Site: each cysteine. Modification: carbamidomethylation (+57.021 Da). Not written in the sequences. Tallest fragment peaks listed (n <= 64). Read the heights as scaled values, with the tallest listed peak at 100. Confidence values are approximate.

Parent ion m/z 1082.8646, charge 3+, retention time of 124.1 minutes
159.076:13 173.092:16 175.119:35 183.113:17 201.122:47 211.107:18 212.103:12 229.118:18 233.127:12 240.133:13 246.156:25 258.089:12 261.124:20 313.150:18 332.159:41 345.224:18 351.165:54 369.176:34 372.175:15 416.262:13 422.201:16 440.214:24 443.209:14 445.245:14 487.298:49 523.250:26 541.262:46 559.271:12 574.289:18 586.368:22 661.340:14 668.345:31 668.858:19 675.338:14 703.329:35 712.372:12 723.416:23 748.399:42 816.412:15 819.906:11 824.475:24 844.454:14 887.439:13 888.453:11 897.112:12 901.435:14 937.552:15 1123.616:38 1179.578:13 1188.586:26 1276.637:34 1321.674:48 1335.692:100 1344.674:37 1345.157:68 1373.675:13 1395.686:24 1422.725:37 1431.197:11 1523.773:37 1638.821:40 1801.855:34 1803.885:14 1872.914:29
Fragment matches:
y1: 175.119
y2: 246.156
y3: 345.224
y4: 416.262
y5: 487.298
y6: 586.368
y7: 723.416
y8: 824.475
y9: 937.552
y11: 1123.616
y13: 1335.692
y13^2+: 668.345
y14: 1422.725
y15: 1523.773
y16: 1638.821
y16^2+: 819.906
y17: 1801.855
y17^2+: 901.435
y18: 1872.914
y25^2+: 1344.674
b2: 229.118
b6: 559.271
b2-H2O: 211.107
b4-H2O: 369.176
b5-H2O: 440.214
b6-H2O: 541.262
a2: 201.122
int GT: 159.076
int TA: 173.092
int PY-CO: 233.127
int PY: 261.124
int PYA: 332.159
int LEE: 372.175
int ALEE: 443.209
int PYAL: 445.245
int PYALE: 574.289
int PYALEE: 703.329
First choice: EVGTATPYALEELAYDTSPDGELTHVAAVAR
Posterior probability: 99%
Modifications: none; Chemical formula: C142H220N36O51; Intensity explained: 64%; Backbone bonds with an ion: 18 of 30; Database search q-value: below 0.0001; Protein match: Type IV pilus biogenesis protein PilP (SPO1427, Q5LTI7); Protein positions: 88-118; Organism: Ruegeria pomeroyi; Order taken from the database: E1-V2, G3-T6, P7-L13, P19-D20, G21-E22

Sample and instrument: The study's record names Alteromonas macleodii and Ruegeria pomeroyi DSS-3. Sample conditions: strain: DSS-3; material: cells; medium: acetate. The protease used was trypsin. Data were collected on Orbitrap Fusion.